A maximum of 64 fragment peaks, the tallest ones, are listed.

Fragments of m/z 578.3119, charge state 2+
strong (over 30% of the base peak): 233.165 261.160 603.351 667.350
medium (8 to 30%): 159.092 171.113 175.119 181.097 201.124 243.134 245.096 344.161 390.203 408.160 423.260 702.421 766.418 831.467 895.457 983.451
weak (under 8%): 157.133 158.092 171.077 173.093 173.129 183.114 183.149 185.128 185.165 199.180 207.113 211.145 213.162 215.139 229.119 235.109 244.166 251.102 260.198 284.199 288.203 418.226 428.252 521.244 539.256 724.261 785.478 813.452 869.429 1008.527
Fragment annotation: y2 at 260.198, y3 at 423.260, y5 at 667.350, y6 at 766.418, y7 at 895.457, b2 at 261.160, b3 at 390.203, y5-CH4SO at 603.351, y6-CH4SO at 702.421, y7-CH4SO at 831.467, a2 at 233.165, internal EV-CO at 201.124, internal LE-CO at 215.139, internal EV at 229.119, internal LE at 243.134, internal PM[Oxidation] at 245.096, internal PM[Oxidation]Y at 408.160, internal PM[Oxidation]YL at 521.244
Assignment: FLEVPM[Oxidation]YLK (confidence 99%)
Chemical formula: C56H86N10O14S
Precursor error: +4.0 ppm
Share of listed intensity explained: 72%
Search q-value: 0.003
Source protein: Chitin-binding type-1 domain-containing protein (THAPS_12594, B5YLV4)
Location: 195-203
Precursor neutral mass: 1154.609 Da
Order not fixed by the main ion series: F1-L2, P5-M6, L8-K9

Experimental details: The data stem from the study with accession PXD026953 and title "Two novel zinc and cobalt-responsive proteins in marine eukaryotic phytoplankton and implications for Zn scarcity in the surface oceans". Sample conditions: organism: Thalassiosira pseudonana; strain: CCMP1335; material: whole cells; treatment: cobalt added (no zinc); time: log phase; medium: EDTA-buffered trace metal seawater medium. Protein digestion was performed with trypsin. What were the spectra measured on? Q Exactive.